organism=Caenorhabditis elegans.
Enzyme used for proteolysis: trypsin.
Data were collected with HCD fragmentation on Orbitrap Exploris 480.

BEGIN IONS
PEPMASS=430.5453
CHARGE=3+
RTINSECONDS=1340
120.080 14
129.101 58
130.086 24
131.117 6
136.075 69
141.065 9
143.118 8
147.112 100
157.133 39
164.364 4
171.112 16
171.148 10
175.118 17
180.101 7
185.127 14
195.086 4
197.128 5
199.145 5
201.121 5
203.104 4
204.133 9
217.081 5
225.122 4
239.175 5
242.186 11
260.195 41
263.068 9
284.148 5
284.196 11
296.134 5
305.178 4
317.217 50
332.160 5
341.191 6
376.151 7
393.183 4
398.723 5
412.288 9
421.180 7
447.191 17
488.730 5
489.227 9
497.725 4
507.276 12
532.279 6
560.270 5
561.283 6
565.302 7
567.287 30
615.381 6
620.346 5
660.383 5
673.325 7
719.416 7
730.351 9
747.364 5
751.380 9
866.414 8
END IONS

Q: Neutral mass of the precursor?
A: First m/z − 1.00728, then × 3: 1288.614 Da.

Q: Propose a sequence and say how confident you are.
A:
1. AIM[Oxidation]DIYPEGHK 0.99

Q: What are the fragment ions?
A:
129.101: y1-H2O
130.086: y1-NH3
136.075: Imm-Y
147.112: y1
157.133: a2
185.127: b2
195.086: int. GH
263.068: int. M[Oxidation]D
284.148: y5^2
332.160: b3
341.191: y3
376.151: int. IM[Oxidation]D
421.180: int. PEGH
447.191: b4
532.279: a5
560.270: b5
567.287: y5
730.351: y6

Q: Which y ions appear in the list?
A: y1, y3, y5 and y6.

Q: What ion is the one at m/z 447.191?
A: m/z 447.191 is identified as b4, representing the first 4 residues (AIMD), charge 1+.

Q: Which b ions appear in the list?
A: b2, b3, b4 and b5.